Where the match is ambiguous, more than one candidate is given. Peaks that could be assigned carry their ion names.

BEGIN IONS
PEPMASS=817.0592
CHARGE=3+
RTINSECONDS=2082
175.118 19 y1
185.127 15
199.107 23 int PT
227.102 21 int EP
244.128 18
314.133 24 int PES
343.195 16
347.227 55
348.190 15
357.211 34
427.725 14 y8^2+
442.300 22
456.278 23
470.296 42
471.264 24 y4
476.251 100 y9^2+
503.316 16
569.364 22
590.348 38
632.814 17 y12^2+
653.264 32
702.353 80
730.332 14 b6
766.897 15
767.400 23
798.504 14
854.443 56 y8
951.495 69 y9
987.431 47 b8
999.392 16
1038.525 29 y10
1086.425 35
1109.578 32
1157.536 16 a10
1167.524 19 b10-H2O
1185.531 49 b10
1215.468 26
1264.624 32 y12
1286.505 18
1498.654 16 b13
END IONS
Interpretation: ELSREDQEPTPESPPSAQPQAR
Reliability: 0.90
Chemical formula: C101H161N31O40 | Bond coverage: 8 of 21 | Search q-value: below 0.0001 | Source protein: Tyrosine-protein phosphatase non-receptor type (ptpn2b, A0A671TQ98) | Order not shown by the fragments: E1-D6, Q7-E8, P9-T10, P11-E12, P15-Q18, P19-A21

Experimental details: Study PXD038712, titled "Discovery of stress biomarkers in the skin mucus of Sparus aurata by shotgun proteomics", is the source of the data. Sample organism: Sparus aurata. The peptides come from proteins digested with trypsin. Tandem mass spectra were obtained on Q Exactive.